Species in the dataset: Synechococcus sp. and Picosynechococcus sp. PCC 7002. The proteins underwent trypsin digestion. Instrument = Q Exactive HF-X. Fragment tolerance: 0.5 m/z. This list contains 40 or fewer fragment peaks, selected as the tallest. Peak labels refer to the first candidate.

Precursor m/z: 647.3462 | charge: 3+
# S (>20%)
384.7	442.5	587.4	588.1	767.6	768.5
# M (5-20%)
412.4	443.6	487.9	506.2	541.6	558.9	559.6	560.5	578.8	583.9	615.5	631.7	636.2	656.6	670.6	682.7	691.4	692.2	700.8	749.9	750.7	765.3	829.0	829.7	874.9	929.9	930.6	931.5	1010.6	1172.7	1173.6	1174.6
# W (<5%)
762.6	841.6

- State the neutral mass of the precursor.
  In daltons, 1939.017, from (m/z − 1.00728) × 3.

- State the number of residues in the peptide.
  It has 18 residues.

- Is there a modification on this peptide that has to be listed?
  No, none.

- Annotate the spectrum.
  442.5: y4
541.6: y5 +V
670.6: y6 +E
767.6: y7 +P
384.7: y7^2
1010.6: y9 +NE
506.2: y9^2
583.9: y11^2 +GV
765.3: y14^2 +FSQ
829.0: y15^2 +Q
412.4: b4
559.6: b5 +F
930.6: b9
1173.6: b11 +NE
587.4: b11^2
636.2: b12^2 +P
700.8: b13^2 +E
749.9: b14^2 +V
682.7: y13-18^2
691.4: y13^2 or b13-18^2
443.6: y4 isotope
560.5: b5 isotope
768.5: y7 isotope
931.5: b9 isotope
1174.6: b11 isotope

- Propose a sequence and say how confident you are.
  AVIQFSQGVNEPEVPGIR (confidence 0.99)

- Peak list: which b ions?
  b4, b5, b9, b11, b12, b13 and b14.

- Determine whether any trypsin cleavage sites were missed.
  None present.